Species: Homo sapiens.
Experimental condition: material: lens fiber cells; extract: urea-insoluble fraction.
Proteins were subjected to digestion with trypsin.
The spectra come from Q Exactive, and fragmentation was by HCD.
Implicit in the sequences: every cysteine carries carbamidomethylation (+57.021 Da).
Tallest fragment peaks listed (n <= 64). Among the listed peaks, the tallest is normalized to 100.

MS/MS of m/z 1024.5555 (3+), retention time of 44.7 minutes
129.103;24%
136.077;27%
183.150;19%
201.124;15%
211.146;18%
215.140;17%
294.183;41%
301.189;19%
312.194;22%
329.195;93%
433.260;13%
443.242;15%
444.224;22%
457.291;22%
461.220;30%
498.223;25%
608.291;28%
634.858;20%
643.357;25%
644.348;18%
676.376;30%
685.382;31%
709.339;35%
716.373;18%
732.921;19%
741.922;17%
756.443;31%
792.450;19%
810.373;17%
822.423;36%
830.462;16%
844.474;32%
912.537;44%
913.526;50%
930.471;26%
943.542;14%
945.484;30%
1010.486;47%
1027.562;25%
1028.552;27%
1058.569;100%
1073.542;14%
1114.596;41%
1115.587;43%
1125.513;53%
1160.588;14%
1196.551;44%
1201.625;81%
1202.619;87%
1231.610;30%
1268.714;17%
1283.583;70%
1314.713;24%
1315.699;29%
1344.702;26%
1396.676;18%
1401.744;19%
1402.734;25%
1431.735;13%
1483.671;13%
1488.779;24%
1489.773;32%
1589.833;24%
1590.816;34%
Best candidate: KYRIPADVDPLTITSSLSSDGVLTVNGPR (0.99)
Matched intensity: 51%
Protein: Alpha-crystallin B chain (CRYAB, P02511)
Protein positions: 121-149
Residues whose order the peaks leave open: K1-D7, P10-L11, G21-V22, T24-V25, G27-R29
Interpreted peaks: 136.077 is imm. Y | 294.183 is PLT-H2O internal | 312.194 is PLT internal | 329.195 is y3+ | 433.260 is YRI internal | 443.242 is y4+ | 498.223 is PADVD internal | 634.858 is b11++ | 643.357 is y6+ | 676.376 is b12-H2O++ | 685.382 is b12++ | 732.921 is b13-H2O++ | 741.922 is b13++ | 756.443 is y7+ | 792.450 is b14++ | 844.474 is b7+ | 912.537 is y9+ | 943.542 is b8+ | 1027.562 is y10+ | 1058.569 is b9+ | 1114.596 is y11+ | 1201.625 is y12+ | 1202.619 is y12+ 13C | 1268.714 is b11+ | 1314.713 is y13+ | 1401.744 is y14+ | 1488.779 is y15+ | 1489.773 is y15+ 13C | 1589.833 is y16+